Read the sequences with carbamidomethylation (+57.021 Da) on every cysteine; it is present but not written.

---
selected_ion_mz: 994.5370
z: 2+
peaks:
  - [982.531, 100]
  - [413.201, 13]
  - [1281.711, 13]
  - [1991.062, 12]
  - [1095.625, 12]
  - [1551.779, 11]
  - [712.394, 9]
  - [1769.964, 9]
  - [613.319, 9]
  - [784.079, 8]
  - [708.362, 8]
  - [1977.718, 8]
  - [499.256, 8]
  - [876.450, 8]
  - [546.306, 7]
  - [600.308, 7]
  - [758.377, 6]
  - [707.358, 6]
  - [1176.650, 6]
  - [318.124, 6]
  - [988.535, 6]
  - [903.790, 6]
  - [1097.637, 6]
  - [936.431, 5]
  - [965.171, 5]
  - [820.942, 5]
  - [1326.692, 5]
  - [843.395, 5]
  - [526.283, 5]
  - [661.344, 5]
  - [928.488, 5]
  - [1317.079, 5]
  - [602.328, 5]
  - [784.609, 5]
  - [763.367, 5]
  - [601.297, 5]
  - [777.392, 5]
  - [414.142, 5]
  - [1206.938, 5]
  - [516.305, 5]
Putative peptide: TDTLLYSVLPPSVANELR
Assignment confidence: 0.90
Mods: none
Chemical formula: C89H146N22O29
Precursor error: -1.6 ppm
Backbone bonds with an ion: 5 of 17
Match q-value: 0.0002
Protein: Guanylate cyclase soluble subunit beta-1 (GUCY1B1, Q02153)
Residues whose order the peaks leave open: T1-T3, L4-Y6, S7-V8, P10-V13, A14-R18
Ions assigned: y5 (602.33) | y9 (982.53) | y10 (1095.63) | y12 (1281.71) | b3 (318.12) | b6 (707.36) | b4-H2O (413.20) | b5-H2O (526.28) | b9-H2O (988.54)

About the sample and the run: Origin (species): Homo sapiens. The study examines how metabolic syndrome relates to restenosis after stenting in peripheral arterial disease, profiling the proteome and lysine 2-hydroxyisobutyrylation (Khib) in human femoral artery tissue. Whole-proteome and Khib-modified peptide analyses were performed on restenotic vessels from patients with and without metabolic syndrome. Digestion: trypsin. Instrument = timsTOF Pro. Fragment peaks have been charge-reduced to 1+ wherever their charge could be determined.